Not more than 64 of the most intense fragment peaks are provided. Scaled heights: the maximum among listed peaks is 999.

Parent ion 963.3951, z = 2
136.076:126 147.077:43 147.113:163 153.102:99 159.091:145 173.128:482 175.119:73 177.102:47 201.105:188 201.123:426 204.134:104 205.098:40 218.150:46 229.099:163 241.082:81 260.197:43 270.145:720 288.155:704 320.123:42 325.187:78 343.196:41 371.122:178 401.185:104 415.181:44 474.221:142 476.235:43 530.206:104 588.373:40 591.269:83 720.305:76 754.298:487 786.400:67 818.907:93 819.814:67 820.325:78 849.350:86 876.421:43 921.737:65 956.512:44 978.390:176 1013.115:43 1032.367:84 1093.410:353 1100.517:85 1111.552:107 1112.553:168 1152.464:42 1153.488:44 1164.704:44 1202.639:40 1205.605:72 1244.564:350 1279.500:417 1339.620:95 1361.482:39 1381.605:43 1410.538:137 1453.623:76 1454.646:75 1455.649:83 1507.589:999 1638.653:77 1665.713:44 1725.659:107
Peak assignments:
147.11	y1 +K
218.15	y2 +A
476.24	y4 +EE
720.31	y6 +ED
849.35	y7 +E
978.39	y8 +E
1093.41	y9 +D
1279.50	y10 +W
1410.54	y11 +M
1507.59	y12 +P
754.30	y12 2+
819.81	y13 2+ +M
1725.66	y14 +S
201.12	b2 +SI
288.16	b3 +S
270.15	b3-H2O
401.19	b4-H2O
173.13	a2
201.11	int MP-CO
229.10	int MP
415.18	int PMW
530.21	int PMWD
159.09	immonium W
First choice: SISMPMWDEEEDEEAK
Assignment confidence: firm
Modified residues: none | Calculated mass: 1924.7707 Da | Cleavages seen: 12 of 15 | Protein's organism: Homo sapiens | Precursor neutral mass: 1924.776 Da | Residues whose order the peaks leave open: S1-I2, E11-D12

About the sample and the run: The sample comes from Homo sapiens. How were the ions fragmented? By HCD.